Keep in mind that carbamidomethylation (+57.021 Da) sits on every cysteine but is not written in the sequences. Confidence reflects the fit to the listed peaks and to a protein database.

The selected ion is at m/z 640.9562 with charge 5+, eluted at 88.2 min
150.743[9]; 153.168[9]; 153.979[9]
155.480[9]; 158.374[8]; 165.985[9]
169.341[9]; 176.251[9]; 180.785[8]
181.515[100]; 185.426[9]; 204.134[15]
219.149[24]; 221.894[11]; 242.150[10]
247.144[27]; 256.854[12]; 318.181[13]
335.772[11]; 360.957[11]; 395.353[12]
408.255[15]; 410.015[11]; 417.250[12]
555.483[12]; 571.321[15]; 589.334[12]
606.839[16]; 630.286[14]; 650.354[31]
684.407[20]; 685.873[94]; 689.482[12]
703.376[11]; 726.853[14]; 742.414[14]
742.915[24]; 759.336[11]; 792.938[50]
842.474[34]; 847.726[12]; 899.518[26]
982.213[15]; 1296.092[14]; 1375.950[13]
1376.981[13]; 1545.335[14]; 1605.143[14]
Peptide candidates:
1. FVAVATLLQDSTSAIVTLASSGIARPAQLDGK - fairly high
Modifications: none | Theoretical neutral mass: 3199.7452 Da | Mass error: -0.2 ppm | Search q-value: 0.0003 | Species: Chlamydomonas reinhardtii
Labelled peaks: 204.134 is y2 | 606.839 is y12++ | 650.354 is y13++ | 685.873 is y14++ | 742.414 is y15++ | 792.938 is y16++ | 842.474 is y17++ | 247.144 is b2 | 318.181 is b3 | 417.250 is b4 | 589.334 is b6 | 571.321 is b6-H2O | 684.407 is b7-H2O | 219.149 is a2 | 242.150 is LQ internal | 742.915 is y15++ M+1

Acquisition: Organism: Chlamydomonas reinhardtii. Recorded for this sample: strain: CC-4422 (dhc1b-3, mt+); genotype: dhc1b-3 temperature-sensitive dynein-2 heavy chain mutant; material: cilia; treatment: 34 °C for 10 hours, in situ DSSO cross-linking; medium: Tris-acetate-phosphate (TAP); extract: DSSO cross-linked peptides, size exclusion chromatography fraction; fraction: SEC B2. Protease: trypsin. What were the spectra measured on? Orbitrap Eclipse.